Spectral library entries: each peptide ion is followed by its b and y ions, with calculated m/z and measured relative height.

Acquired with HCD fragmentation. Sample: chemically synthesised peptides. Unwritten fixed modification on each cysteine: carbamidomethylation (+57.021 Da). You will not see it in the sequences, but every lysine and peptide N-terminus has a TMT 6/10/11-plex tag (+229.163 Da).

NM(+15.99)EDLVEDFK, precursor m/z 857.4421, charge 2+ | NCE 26
344.213 | 13 [b1]
376.276 | 16 [y1]
491.249 | 4 [b2]
523.344 | 100 [y2]
638.371 | 18 [y3]
735.318 | 27 [b4]
767.414 | 20 [y4]
866.482 | 11 [y5]
947.471 | 10 [b6]
979.566 | 39 [y6]
1076.513 | 8 [b7]
1094.593 | 10 [y7]
1191.540 | 39 [b8]
1223.636 | 7 [y8]
1338.609 | 3 [b9]
1370.671 | 3 [y9]

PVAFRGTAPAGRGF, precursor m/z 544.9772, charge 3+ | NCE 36
166.086 | 22 [y1]
223.108 | 24 [y2]
302.664 | 31 [y6 2+]
338.182 | 3 [y7 2+]
400.753 | 35 [b5 2+]
426.291 | 20 [b2]
436.230 | 9 [y4]
479.787 | 6 [b7 2+]
497.328 | 47 [b3]
507.267 | 13 [y5]
515.306 | 45 [b8 2+]
563.832 | 4 [b9 2+]
568.802 | 4 [y11 2+]
599.351 | 29 [b10 2+]
604.320 | 100 [y6]
627.861 | 42 [b11 2+]
644.397 | 19 [b4]
653.854 | 12 [y13 2+]
675.357 | 22 [y7]
776.405 | 8 [y8]
833.426 | 40 [y9]

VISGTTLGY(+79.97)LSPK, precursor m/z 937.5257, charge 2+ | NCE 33
329.239 | 54 [b1]
376.276 | 14 [y1]
442.323 | 40 [b2]
473.328 | 100 [y2]
529.355 | 21 [b3]
560.361 | 29 [y3]
586.376 | 9 [b4]
673.445 | 12 [y4]
687.424 | 12 [b5]
788.472 | 15 [b6]
901.556 | 16 [b7]
916.474 | 5 [y5]
958.577 | 8 [b8]
973.496 | 19 [y6]
1086.580 | 7 [y7]
1187.627 | 5 [y8]
1201.607 | 6 [b9]
1288.675 | 3 [y9]
1314.691 | 7 [b10]
1345.697 | 5 [y10]
1401.723 | 6 [b11]
1432.729 | 10 [y11]
1545.813 | 7 [y12]

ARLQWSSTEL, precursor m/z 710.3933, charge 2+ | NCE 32
132.102 | 3 [y1]
261.145 | 4 [y2]
301.207 | 1 [b1]
362.192 | 4 [y3]
442.769 | 5 [b5 2+]
449.224 | 1 [y4]
457.308 | 3 [b2]
486.285 | 9 [b6 2+]
529.801 | 11 [b7 2+]
570.393 | 2 [b3]
580.325 | 24 [b8 2+]
644.846 | 100 [b9 2+]
698.451 | 7 [b4]
722.336 | 1 [y6]
884.530 | 4 [b5]
971.562 | 4 [b6]
1058.594 | 4 [b7]
1119.579 | 1 [y9]
1159.642 | 4 [b8]
1288.685 | 2 [b9]

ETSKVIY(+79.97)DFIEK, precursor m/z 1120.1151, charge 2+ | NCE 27
359.213 | 15 [b1]
376.276 | 83 [y1]
460.260 | 8 [b2]
505.318 | 45 [y2]
547.292 | 6 [b3]
618.402 | 17 [y3]
765.471 | 100 [y4]
846.973 | 6 [y9 2+]
867.960 | 5 [b10 2+]
880.498 | 9 [y5]
890.489 | 9 [y10 2+]
904.550 | 26 [b4]
932.481 | 16 [b11 2+]
941.012 | 40 [y11 2+]
1003.619 | 19 [b5]
1123.527 | 14 [y6]
1236.611 | 12 [y7]
1335.680 | 14 [y8]
1474.760 | 21 [b8]
1863.955 | 6 [b11]

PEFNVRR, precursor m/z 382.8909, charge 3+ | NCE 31
166.114 | 1 [y2 2+]
175.119 | 78 [y1]
215.648 | 6 [y3 2+]
272.669 | 4 [y4 2+]
327.223 | 4 [b1]
331.220 | 4 [y2]
346.204 | 52 [y5 2+]
410.725 | 4 [y6 2+]
430.288 | 4 [y3]
456.266 | 100 [b2]
544.331 | 6 [y4]
603.334 | 21 [b3]
691.400 | 4 [y5]
717.377 | 19 [b4]
816.445 | 6 [b5]
820.442 | 4 [y6]

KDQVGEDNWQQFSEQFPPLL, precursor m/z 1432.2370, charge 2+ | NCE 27
342.239 | 4 [y3]
439.292 | 100 [y4]
586.360 | 9 [y5]
702.455 | 8 [b2]
893.960 | 4 [b11 2+]
929.582 | 3 [b4]
967.494 | 6 [b12 2+]
1011.010 | 3 [b13 2+]
1075.531 | 6 [b14 2+]
1115.646 | 1 [b6]
1139.561 | 29 [b15 2+]
1213.095 | 81 [b16 2+]
1230.673 | 7 [b7]
1261.621 | 8 [b17 2+]
1366.690 | 11 [b19 2+]
1530.795 | 2 [b9]
1658.854 | 1 [b10]

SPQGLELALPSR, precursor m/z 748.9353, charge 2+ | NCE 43
175.119 | 86 [y1]
262.151 | 7 [y2]
317.202 | 86 [b1]
359.204 | 65 [y3]
472.288 | 20 [y4]
542.314 | 29 [b3]
543.325 | 24 [y5]
599.335 | 87 [b4]
656.409 | 39 [y6]
712.419 | 47 [b5]
785.452 | 10 [y7]
841.462 | 100 [b6]
898.536 | 5 [y8]
954.546 | 23 [b7]
955.557 | 26 [y9]
1025.583 | 13 [b8]
1083.616 | 6 [y10]
1138.667 | 1 [b9]
1180.668 | 24 [y11]

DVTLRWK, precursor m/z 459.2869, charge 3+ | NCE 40
345.197 | 67 [b1]
359.732 | 4 [y3 2+]
376.276 | 100 [y1]
407.753 | 24 [b5 2+]
416.274 | 27 [y4 2+]
444.266 | 56 [b2]
466.798 | 6 [y5 2+]
516.332 | 48 [y6 2+]
545.313 | 81 [b3]
562.355 | 80 [y2]
658.397 | 21 [b4]

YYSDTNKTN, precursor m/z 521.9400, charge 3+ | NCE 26
133.061 | 16 [y1]
234.108 | 35 [y2]
556.297 | 69 [b2]
591.366 | 20 [y3]
643.329 | 27 [b3]
665.856 | 100 [b7 2+]
705.409 | 28 [y4]
716.380 | 22 [b8 2+]
758.356 | 28 [b4]

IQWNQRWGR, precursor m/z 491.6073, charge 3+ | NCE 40
175.119 | 62 [y1]
232.140 | 27 [y2]
287.664 | 3 [y4 2+]
343.254 | 66 [b1]
351.693 | 3 [y5 2+]
408.715 | 3 [y6 2+]
418.220 | 49 [y3]
471.313 | 100 [b2]
501.754 | 8 [y7 2+]
528.301 | 10 [b6 2+]
565.784 | 18 [y8 2+]
574.321 | 1 [y4]
657.392 | 19 [b3]
771.435 | 14 [b4]
816.422 | 3 [y6]
899.494 | 7 [b5]
1002.502 | 4 [y7]
1130.560 | 3 [y8]

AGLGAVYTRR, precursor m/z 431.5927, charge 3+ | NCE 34
175.119 | 26 [y1]
216.638 | 2 [y3 2+]
298.169 | 9 [y4 2+]
301.207 | 2 [b1]
331.220 | 2 [y2]
347.703 | 6 [y5 2+]
358.229 | 10 [b2]
383.222 | 3 [y6 2+]
411.733 | 4 [y7 2+]
432.268 | 100 [y3]
468.275 | 2 [y8 2+]
471.313 | 8 [b3]
496.785 | 8 [y9 2+]
528.334 | 35 [b4]
559.830 | 15 [b9 2+]
595.331 | 12 [y4]
599.371 | 48 [b5]
694.399 | 2 [y5]
698.440 | 12 [b6]
822.458 | 2 [y7]
861.503 | 1 [b7]

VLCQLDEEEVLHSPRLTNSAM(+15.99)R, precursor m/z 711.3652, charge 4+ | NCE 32
175.119 | 15 [y1]
329.239 | 16 [b1]
429.219 | 8 [y11 3+]
442.323 | 56 [b2]
466.914 | 4 [y12 3+]
499.937 | 3 [y13 3+]
531.280 | 9 [y9 2+]
542.951 | 4 [y14 3+]
574.796 | 24 [y10 2+]
585.965 | 6 [y15 3+]
602.353 | 55 [b3]
628.979 | 10 [y16 3+]
643.325 | 56 [y11 2+]
667.322 | 10 [y17 3+]
699.867 | 45 [y12 2+]
705.016 | 4 [y18 3+]
730.412 | 100 [b4]
749.401 | 35 [y13 2+]
750.398 | 14 [b17 3+]
788.412 | 5 [b18 3+]
808.398 | 4 [y7]
813.923 | 39 [y14 2+]
817.423 | 16 [b19 3+]
843.496 | 39 [b5]
847.935 | 5 [b12 2+]
878.444 | 34 [y15 2+]
942.965 | 26 [y16 2+]
958.523 | 36 [b6]
1000.479 | 53 [y17 2+]
1057.021 | 15 [y18 2+]
1087.566 | 16 [b7]
1216.608 | 8 [b8]
1345.651 | 11 [b9]
1444.719 | 5 [b10]